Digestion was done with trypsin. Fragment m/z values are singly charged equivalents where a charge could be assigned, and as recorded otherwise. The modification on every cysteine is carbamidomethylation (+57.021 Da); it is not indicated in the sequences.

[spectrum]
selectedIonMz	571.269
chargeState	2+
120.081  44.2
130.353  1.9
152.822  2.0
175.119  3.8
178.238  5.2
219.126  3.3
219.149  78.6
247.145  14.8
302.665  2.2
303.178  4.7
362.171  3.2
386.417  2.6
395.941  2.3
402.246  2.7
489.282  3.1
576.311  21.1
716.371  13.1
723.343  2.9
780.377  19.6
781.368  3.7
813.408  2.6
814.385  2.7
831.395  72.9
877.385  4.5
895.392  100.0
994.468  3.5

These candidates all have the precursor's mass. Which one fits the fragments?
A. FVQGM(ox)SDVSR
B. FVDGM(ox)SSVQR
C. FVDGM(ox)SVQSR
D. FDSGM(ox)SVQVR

Chosen: B (FVDGM(ox)SSVQR).

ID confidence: near certain
Matched peaks: 895.39 [y8], 219.15 [a2], 831.40 [y8-CH4SO], 120.08 [Imm-F], 576.31 [y5], 780.38 [y7], 247.15 [b2], 716.37 [y7-CH4SO], 303.18 [y2], 877.39 [y8-H2O], 175.12 [y1], 994.47 [y9], 362.17 [b3], 489.28 [y4], 723.34 [y6], 402.25 [y3]